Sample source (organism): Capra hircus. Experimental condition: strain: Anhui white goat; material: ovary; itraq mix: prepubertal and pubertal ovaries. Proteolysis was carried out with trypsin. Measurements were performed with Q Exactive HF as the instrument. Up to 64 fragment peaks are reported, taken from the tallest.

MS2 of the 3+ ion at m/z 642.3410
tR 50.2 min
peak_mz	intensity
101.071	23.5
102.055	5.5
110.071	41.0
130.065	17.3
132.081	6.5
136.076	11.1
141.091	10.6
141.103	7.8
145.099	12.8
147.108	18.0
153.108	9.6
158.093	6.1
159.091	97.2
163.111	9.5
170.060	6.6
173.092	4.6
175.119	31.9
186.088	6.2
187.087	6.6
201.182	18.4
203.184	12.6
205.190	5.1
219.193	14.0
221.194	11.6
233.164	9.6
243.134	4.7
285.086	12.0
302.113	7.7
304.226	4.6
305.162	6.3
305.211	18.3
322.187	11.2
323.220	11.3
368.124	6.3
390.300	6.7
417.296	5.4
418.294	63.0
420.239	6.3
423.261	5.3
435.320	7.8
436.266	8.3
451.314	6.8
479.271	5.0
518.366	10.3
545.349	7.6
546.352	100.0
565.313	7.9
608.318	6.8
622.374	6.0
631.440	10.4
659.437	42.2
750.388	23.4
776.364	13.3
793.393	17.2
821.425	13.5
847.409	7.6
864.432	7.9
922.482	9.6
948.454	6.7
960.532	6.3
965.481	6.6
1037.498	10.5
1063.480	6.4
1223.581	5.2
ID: (itraq8)-LQIWDTAGQER(cit)FR
ID confidence: low
Next best: (itraq8)-LQLWDTAGQER(cit)FR [very low]; (itraq8)-IQLWDTAGQER(cit)FR [very low]; (itraq8)-LQIWDTAGQ(deam)ERFR [very low]
Observed mass: 1924.001 Da
Fragment matches, taking the likeliest candidate: 546.352 b2, 159.091 Imm-W, 418.294 b1, 659.437 b3, 175.119 y1, 101.071 Imm-Q, 305.211 tag ion, 793.393 y6, 776.364 y6-NH3, 322.187 y2, 631.440 a3, 518.366 a2, 864.432 y7, 302.113 internal-WD, 847.409 y7-NH3, 608.318 y4, 390.300 a1, 948.454 y8-NH3, 965.481 y8, 1063.480 y9-NH3, 960.532 b5, 305.162 y2-NH3, 186.088 internal-GQ, 158.093 y1-NH3, 102.055 Imm-E, 479.271 y3, 173.092 internal-TA